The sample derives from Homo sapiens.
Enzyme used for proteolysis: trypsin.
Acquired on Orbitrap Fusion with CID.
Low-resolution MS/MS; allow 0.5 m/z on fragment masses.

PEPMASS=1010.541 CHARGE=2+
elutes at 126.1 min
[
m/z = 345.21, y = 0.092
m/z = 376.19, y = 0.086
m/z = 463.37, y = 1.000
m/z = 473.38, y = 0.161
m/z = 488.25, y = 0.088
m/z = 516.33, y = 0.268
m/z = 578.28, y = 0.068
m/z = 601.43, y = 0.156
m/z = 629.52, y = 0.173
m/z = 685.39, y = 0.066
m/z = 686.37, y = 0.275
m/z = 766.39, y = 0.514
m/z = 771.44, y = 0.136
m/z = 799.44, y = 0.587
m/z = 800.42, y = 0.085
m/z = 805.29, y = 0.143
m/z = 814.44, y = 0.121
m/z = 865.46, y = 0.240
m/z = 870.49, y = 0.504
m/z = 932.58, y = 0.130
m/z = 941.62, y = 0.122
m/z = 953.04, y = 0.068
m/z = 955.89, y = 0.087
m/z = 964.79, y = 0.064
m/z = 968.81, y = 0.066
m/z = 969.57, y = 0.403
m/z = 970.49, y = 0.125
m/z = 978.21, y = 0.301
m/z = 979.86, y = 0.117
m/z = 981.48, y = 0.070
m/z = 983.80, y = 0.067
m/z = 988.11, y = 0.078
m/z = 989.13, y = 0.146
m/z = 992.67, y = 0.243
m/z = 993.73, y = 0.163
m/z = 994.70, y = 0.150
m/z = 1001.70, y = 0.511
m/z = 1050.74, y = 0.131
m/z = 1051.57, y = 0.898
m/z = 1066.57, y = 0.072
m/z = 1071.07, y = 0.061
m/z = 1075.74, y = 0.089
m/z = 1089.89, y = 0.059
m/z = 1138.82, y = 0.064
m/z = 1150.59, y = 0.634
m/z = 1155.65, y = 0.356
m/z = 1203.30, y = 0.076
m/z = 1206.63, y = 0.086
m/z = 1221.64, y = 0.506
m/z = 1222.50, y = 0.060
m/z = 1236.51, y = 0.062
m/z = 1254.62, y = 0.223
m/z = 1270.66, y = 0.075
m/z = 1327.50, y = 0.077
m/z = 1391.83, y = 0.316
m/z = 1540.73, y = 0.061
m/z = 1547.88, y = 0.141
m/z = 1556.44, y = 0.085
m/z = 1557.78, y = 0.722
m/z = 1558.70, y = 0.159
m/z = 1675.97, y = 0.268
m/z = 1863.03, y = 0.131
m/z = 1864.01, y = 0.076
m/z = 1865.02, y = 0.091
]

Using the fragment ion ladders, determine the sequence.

A precursor at m/z 1010.541 with charge 2+ means a neutral mass of 2019.067 Da.

y ions, from the C-terminus, starting at water plus a proton (19.018):
y1 376.19: +357.17 = K(+229.16)
y2 463.37: +87.18 = S
y3 578.28: +114.91 = D
y5 766.39: +188.11 = maybe G + M, or S + T; order not shown
y6 865.46: +99.07 = V
y ion 1051.57: +186.11 = maybe W, or A + D, or E + G, or S + V; order not shown
y ion 1150.59: +99.02 = V
y ion 1221.64: +71.05 = A
y ion 1391.83: +170.19 = maybe A + V, or G + L/I; order not shown
y ion 1675.97: +284.14 = maybe F + H, or H + M(+15.99), or Q + R; order not shown
Whole peptide (MH+) minus the last y ion: 344.10 = D with the terminal +229.16

b ladder as read from the N-terminus, with a proton (1.007) as the base:
b1 345.21: +344.20 = D with the terminal +229.16
b3 516.33: +171.12 = maybe G + N; order not shown
b4 629.52: +113.19 = L/I
b5 686.37: +56.85 = G
b6 799.44: +113.07 = L/I
b7 870.49: +71.05 = A
b8 969.57: +99.08 = V
b ion 1155.65: +186.08 = maybe W, or A + D, or E + G, or S + V; order not shown
b ion 1254.62: +98.97 = V
b ion 1557.78: +303.16 = maybe F + R, or M(+15.99) + R; order not shown
Final b -> MH+ less water: 444.28 = maybe K(+229.16) + S; order not shown

These singly charged ions give only part of the sequence: [+229.1629]-D(171.12 Da)LGLAV(186.08 Da)V(188.11 Da)DSK[+229.1629]. L stands for leucine or isoleucine, which have the same mass.

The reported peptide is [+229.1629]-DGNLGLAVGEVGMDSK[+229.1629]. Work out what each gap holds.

Gap 171.12 -> GN (171.064)
Gap 186.08 -> GE (186.064)
Gap 188.11 -> GM (188.062)
The peptide's calculated mass is 2019.071 Da.

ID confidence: 0.99
Ions assigned: 345.21 = b1; 376.19 = y1; 463.37 = y2; 488.25 = a3; 516.33 = b3; 578.28 = y3; 601.43 = a4; 629.52 = b4; 686.37 = b5; 766.39 = y5; 771.44 = a6; 799.44 = b6; 800.42 = b6 M+1; 865.46 = y6; 870.49 = b7; 941.62 = a8; 969.57 = b8; 970.49 = b8 M+1; 1001.70 = p-H2O^2; 1051.57 = y8; 1150.59 = y9; 1155.65 = b10; 1221.64 = y10; 1222.50 = y10 M+1; 1254.62 = b11; 1391.83 = y12; 1540.73 = b14-NH3; 1557.78 = b14; 1558.70 = b14 M+1; 1675.97 = y15